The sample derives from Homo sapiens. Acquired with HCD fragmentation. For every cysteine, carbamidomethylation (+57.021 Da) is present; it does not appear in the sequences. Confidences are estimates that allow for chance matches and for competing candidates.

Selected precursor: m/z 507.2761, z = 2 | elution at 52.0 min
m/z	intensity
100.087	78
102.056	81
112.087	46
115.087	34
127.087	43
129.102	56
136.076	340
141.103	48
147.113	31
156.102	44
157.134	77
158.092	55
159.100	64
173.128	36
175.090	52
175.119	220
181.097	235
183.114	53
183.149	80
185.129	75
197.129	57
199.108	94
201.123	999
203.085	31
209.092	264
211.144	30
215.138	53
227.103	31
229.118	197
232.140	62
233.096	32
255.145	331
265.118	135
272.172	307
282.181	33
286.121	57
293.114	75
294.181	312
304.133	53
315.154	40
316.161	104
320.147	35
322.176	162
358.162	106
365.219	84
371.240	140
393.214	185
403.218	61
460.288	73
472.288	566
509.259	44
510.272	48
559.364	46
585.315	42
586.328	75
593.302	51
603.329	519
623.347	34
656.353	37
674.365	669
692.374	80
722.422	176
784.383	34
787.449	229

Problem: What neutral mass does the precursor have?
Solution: Computed: 1012.538 Da. Method: (m/z − 1.00728) × 2.

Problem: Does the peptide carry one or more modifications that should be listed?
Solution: No, none.

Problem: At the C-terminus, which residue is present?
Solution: Arginine, written R.

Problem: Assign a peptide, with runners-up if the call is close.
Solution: EPIAMTVPR - almost certain

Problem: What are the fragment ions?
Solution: y1 at 175.119; y2 at 272.172; y3 at 371.240; y4 at 472.288; y5 at 603.329; y6 at 674.365; y7 at 787.449; b2 at 227.103; y1-NH3 at 158.092; y2-NH3 at 255.145; y5-H2O at 585.315; y6-H2O at 656.353; b2-H2O at 209.092; b3-H2O at 322.176; b4-H2O at 393.214; a1 at 102.056; a2 at 199.108; internal-IA-CO at 157.134; internal-TV-CO at 173.128; internal-AM-CO at 175.090; internal-TV-H2O at 183.114; internal-PI-CO at 183.149; internal-IA at 185.129; internal-VP at 197.129; internal-TV at 201.123; internal-AM at 203.085; internal-PI at 211.144; internal-MT at 233.096; internal-PIA at 282.181; internal-AMT-H2O at 286.121; internal-AMT at 304.133; imm R-NH3 at 112.087

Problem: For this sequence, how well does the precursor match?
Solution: We calculate m/z 507.2761, so the error is +0.1 ppm.

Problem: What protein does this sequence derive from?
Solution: Coronin-1A (CORO1A, P31146), residues 346 to 354.

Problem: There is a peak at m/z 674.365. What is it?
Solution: m/z 674.365, ion y6, the last 6 residues (AMTVPR), charge 1+.

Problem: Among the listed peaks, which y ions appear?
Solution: y1, y2, y3, y4, y5, y6 and y7.